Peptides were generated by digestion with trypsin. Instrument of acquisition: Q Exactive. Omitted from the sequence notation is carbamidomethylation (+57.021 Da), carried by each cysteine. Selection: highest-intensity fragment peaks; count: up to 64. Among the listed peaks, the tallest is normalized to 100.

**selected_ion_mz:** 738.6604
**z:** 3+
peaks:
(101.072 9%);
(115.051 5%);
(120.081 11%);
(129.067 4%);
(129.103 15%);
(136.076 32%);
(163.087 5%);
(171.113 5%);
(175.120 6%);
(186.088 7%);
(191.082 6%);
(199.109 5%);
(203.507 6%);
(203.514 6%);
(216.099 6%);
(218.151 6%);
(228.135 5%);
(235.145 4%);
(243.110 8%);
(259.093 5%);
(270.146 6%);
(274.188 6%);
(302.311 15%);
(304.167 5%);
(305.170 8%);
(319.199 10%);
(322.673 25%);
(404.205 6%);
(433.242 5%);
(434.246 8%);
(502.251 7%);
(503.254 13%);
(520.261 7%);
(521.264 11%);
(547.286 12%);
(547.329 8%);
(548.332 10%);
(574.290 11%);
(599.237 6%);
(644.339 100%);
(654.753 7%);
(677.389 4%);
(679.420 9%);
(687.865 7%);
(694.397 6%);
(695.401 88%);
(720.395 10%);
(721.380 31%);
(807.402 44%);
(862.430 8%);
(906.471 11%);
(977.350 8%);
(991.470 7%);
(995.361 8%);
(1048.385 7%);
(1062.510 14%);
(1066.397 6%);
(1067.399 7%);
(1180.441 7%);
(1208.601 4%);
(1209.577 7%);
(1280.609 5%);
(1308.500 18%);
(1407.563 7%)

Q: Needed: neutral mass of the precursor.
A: The value is 2212.959 Da, the product of (m/z − 1.00728) and 3.

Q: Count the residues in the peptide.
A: Its length is 19 residues.

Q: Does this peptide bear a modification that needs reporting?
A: None to report.

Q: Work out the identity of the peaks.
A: 644.339 (y6); 807.402 (y7); 136.076 (immonium Y); 322.673 (y6++); 1308.500 (b11); 547.286 (y5); 906.471 (y8); 120.081 (immonium F); 101.072 (immonium Q); 243.110 (int GGQ); 995.361 (b7); 977.350 (b7-H2O); 186.088 (int GQ); 1048.385 (b8-H2O); 1180.441 (b10); 1407.563 (b12); 1067.399 (b8 isotope); 654.753 (b11++); 175.120 (y1); 1066.397 (b8); 404.205 (y7++); 259.093 (b2); 228.135 (int QV); 115.051 (int GG); 129.067 (int AG)

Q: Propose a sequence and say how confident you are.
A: EEECHFYAGGQVYPGEVSR
Confidence: almost certain

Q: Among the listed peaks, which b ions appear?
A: b2, b7, b8, b10, b11 and b12.

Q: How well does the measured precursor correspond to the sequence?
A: Computed m/z 738.6567, giving +5.0 ppm error.

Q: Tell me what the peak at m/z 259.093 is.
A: Ion b2 is the peak at m/z 259.093: the first 2 residues (EE), charge 1+.

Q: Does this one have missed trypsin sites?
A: None present.